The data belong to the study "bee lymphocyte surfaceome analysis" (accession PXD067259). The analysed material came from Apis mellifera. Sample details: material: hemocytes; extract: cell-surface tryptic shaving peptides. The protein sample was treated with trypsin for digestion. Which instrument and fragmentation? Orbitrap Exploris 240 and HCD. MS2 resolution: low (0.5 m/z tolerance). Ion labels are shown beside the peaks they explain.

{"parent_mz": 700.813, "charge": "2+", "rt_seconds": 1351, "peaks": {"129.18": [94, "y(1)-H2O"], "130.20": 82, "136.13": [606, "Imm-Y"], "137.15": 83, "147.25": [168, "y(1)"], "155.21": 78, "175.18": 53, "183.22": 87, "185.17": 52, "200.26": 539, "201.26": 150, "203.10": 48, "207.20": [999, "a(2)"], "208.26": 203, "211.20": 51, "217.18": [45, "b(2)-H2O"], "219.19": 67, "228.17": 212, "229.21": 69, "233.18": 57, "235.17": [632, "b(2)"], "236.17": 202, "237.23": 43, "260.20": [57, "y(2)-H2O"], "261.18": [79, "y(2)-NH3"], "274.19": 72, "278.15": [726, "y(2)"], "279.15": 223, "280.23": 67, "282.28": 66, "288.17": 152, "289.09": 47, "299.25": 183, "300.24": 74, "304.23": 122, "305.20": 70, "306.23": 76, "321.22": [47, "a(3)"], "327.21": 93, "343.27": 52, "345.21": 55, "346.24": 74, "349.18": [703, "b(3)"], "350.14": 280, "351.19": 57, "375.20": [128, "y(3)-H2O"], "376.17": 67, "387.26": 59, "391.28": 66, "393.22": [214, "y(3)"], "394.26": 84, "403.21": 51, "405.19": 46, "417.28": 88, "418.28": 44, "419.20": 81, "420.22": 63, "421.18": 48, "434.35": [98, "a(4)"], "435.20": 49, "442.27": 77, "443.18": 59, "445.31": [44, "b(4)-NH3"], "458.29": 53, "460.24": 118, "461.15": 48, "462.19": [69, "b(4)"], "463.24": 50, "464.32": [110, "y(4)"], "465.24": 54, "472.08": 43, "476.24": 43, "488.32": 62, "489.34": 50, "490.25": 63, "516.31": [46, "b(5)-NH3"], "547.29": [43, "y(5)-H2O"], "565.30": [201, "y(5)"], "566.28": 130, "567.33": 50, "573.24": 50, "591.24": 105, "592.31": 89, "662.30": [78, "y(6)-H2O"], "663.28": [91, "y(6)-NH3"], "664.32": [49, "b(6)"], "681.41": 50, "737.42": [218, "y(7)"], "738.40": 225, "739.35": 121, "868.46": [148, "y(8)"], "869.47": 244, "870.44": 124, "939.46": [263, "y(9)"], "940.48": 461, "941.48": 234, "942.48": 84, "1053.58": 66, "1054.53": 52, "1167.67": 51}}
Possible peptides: {"AYNIAMGDTADMK": 0.99}
Mods: none; Molecular formula: C58H93N15O21S2; Calculated mass: 1399.6112 Da; Intensity explained: 44%; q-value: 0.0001; Protein's organism: Apis mellifera; Measured neutral mass: 1399.611 Da